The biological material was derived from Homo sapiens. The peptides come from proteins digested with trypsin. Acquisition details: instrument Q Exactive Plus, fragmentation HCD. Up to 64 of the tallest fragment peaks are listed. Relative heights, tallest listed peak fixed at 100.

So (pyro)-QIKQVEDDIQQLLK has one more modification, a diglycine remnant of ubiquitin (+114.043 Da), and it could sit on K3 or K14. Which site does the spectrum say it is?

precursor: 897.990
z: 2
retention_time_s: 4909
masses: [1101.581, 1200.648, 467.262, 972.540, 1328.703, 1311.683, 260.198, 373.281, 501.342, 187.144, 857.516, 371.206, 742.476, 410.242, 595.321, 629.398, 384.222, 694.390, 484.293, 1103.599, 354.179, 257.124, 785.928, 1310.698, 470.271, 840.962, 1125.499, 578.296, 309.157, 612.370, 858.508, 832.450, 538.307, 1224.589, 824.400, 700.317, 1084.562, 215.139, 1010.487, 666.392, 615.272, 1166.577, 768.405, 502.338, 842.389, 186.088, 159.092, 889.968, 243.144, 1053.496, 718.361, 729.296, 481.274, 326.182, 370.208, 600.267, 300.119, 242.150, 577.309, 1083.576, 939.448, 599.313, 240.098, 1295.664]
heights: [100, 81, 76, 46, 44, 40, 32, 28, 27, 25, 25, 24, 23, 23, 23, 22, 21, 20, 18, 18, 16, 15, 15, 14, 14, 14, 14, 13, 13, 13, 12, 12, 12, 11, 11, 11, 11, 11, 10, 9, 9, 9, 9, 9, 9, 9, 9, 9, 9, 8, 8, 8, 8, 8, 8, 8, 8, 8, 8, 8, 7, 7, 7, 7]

The ion evidence from b(3) at 467.262, y(9) at 1101.581 and y(10) at 1200.648 matches a modified K3 and not a modification on K14. Result: site K3, (pyro)-QIK(gg)QVEDDIQQLLK.

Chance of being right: 99%
Peak annotations: 260.198 (y(2)); 373.281 (y(3)); 501.342 (y(4)); 629.398 (y(5)); 742.476 (y(6)); 857.516 (y(7)); 972.540 (y(8)); 1101.581 (y(9)); 1200.648 (y(10)); 1328.703 (y(11)); 785.928 (y(12)^2); 467.262 (b(3)); 595.321 (b(4)); 694.390 (b(5)); 1053.496 (b(8)); 1166.577 (b(9)); 612.370 (y(5)-17); 1083.576 (y(9)-18); 1084.562 (y(9)-17); 1310.698 (y(11)-18); 1311.683 (y(11)-17); 577.309 (b(4)-18); 578.296 (b(4)-17); 666.392 (a(5)); 242.150 (int. IQ); 257.124 (int. QQ); 370.208 (int. IQQ); 371.206 (int. K(gg)Q); 470.271 (int. K(gg)QV); 599.313 (int. K(gg)QVE)